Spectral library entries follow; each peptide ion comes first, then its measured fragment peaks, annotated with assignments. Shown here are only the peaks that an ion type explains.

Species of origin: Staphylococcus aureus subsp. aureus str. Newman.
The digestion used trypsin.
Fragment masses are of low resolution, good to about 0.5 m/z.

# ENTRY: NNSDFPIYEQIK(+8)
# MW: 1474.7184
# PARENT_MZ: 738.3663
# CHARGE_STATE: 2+
[229.11, 47] (b2)
[298.24, 24] (b3-H2O)
[299.17, 32] (b3-NH3)
[316.23, 33] (b3)
[413.29, 25] (b4-H2O)
[414.26, 51] (b4-NH3)
[431.25, 76] (b4)
[449.97, 22] (y7^2)
[525.41, 77] (y4)
[560.32, 55] (b5-H2O)
[561.27, 85] (b5-NH3)
[578.27, 139] (b5)
[688.53, 212] (y5)
[771.40, 55] (b7-NH3)
[788.39, 43] (b7)
[898.65, 1000] (y7)
[934.54, 68] (b8-NH3)
[935.59, 52] (b8-NH3 iso1)
[1045.68, 260] (y8)
[1062.67, 28] (b9-H2O)
[1063.66, 31] (b9-NH3)
[1080.64, 20] (b9)
[1160.71, 283] (y9)
[1208.63, 10] (b10)
[1229.82, 44] (y10-H2O)
[1247.82, 223] (y10)
[1304.71, 22] (b11-NH3)
[1321.65, 51] (b11)
$$$$
How sure: 99%

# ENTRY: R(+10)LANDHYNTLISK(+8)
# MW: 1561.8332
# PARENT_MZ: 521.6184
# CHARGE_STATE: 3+
[155.17, 25] (y1)
[224.16, 74] (y2-H2O)
[242.10, 210] (y2)
[252.23, 56] (a2)
[262.14, 38] (b2-H2O)
[280.21, 37] (b2)
[350.32, 66] (b6-H2O^2)
[355.16, 78] (y3)
[359.04, 265] (b6^2)
[440.71, 139] (b7^2)
[492.41, 208] (y8^2)
[497.91, 356] (b8^2)
[539.39, 486] (b9-H2O^2)
[580.32, 356] (b5)
[595.88, 528] (b10-H2O^2)
[604.71, 345] (b10^2)
[652.57, 166] (b11-H2O^2)
[661.41, 1000] (b11^2)
[683.41, 285] (y6)
[696.04, 228] (b12-H2O^2)
[704.72, 104] (b12^2)
[846.47, 294] (y7)
[847.49, 82] (y7 iso1)
[880.54, 31] (b7)
$$$$
How sure: 99%

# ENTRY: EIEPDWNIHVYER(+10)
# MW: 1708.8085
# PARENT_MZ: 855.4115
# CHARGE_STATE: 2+
[314.21, 25] (y2)
[354.20, 16] (b3-H2O)
[477.30, 157] (y3)
[478.32, 12] (y3 iso1)
[563.77, 141] (y8^2)
[576.21, 113] (y4)
[621.42, 27] (y9^2)
[661.13, 82] (y10-H2O^2)
[669.85, 1000] (y10^2)
[713.41, 271] (y5)
[725.39, 262] (y11-H2O^2)
[734.33, 113] (y11^2)
[790.96, 55] (y12^2)
[826.52, 99] (y6)
[846.34, 383] (p-H2O^2)
[940.52, 183] (y7)
[979.47, 88] (b8-H2O)
[997.47, 47] (b8)
[1126.70, 123] (y8)
[1134.56, 33] (b9)
[1215.71, 89] (b10-H2O)
[1233.60, 100] (b10)
[1241.75, 24] (y9)
[1338.77, 247] (y10)
[1378.73, 22] (b11-H2O)
[1467.81, 30] (y11)
[1507.85, 21] (b12-H2O)
[1525.84, 23] (b12)
$$$$
How sure: 99%

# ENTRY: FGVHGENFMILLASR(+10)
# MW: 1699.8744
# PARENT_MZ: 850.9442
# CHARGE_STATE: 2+
[343.23, 34] (y3)
[413.25, 50] (a4)
[441.19, 98] (b4)
[456.35, 40] (y4)
[498.31, 35] (b5)
[569.41, 100] (y5)
[570.37, 17] (y5 iso1)
[627.41, 63] (b6)
[628.47, 18] (b6 iso1)
[682.51, 61] (y6)
[690.56, 97] (y12-H2O^2)
[699.43, 1000] (y12^2)
[741.49, 49] (b7)
[749.06, 87] (y13^2)
[777.55, 52] (y14^2)
[813.61, 121] (y7)
[814.47, 52] (y7 iso1)
[841.83, 119] (p-H2O^2)
[888.61, 37] (b8)
[942.63, 22] (y8-H2O)
[960.66, 85] (y8)
[961.74, 26] (y8 iso1)
[1019.65, 58] (b9)
[1074.72, 181] (y9)
[1075.79, 47] (y9 iso1)
[1115.66, 29] (b10-NH3)
[1132.55, 102] (b10)
[1203.76, 176] (y10)
[1245.81, 67] (b11)
[1246.76, 21] (b11 iso1)
[1260.80, 544] (y11)
[1261.75, 86] (y11 iso1)
[1358.86, 58] (b12)
[1359.75, 21] (b12 iso1)
[1397.92, 41] (y12)
[1429.90, 26] (b13)
$$$$
How sure: 99%

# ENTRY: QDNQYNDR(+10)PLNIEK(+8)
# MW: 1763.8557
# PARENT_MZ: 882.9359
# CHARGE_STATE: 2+
[284.10, 33] (y2)
[358.20, 40] (b3)
[379.24, 37] (y3-H2O)
[397.27, 81] (y3)
[469.20, 73] (b4-NH3)
[511.44, 45] (y4)
[632.38, 51] (b5-NH3)
[721.51, 160] (y6)
[761.35, 1000] (y12^2)
[797.13, 367] (b13-H2O^2)
[806.12, 300] (b13^2)
[873.85, 728] (p-H2O^2)
[887.67, 298] (y7)
[984.67, 52] (y8-H2O)
[1002.79, 60] (y8)
[1026.61, 55] (b8-H2O)
[1027.52, 232] (b8-NH3)
[1044.45, 165] (b8)
[1098.76, 88] (y9-H2O)
[1116.66, 168] (y9)
[1237.65, 90] (b10-NH3)
[1261.68, 32] (y10-H2O)
[1279.73, 95] (y10)
[1351.75, 66] (b11-NH3)
[1352.59, 27] (b11-NH3 iso1)
[1368.69, 50] (b11)
[1453.80, 60] (a12)
[1481.84, 89] (b12)
[1482.79, 23] (b12 iso1)
[1522.00, 30] (y12)
[1593.87, 157] (b13-NH3)
[1594.95, 26] (b13-NH3 iso1)
[1610.83, 96] (b13)
[1611.93, 17] (b13 iso1)
$$$$
How sure: 99%

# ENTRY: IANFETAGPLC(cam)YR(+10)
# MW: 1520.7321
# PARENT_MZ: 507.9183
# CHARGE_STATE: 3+
[185.03, 292] (y1 or b2)
[359.54, 340] (y5^2)
[365.31, 112] (b7-H2O^2)
[388.22, 273] (y6^2)
[498.79, 1000] (b10-H2O^2)
[575.33, 151] (b5)
[718.51, 230] (y5)
[747.48, 125] (b7)
[775.44, 175] (y6)
[804.40, 85] (b8)
$$$$
How sure: 85%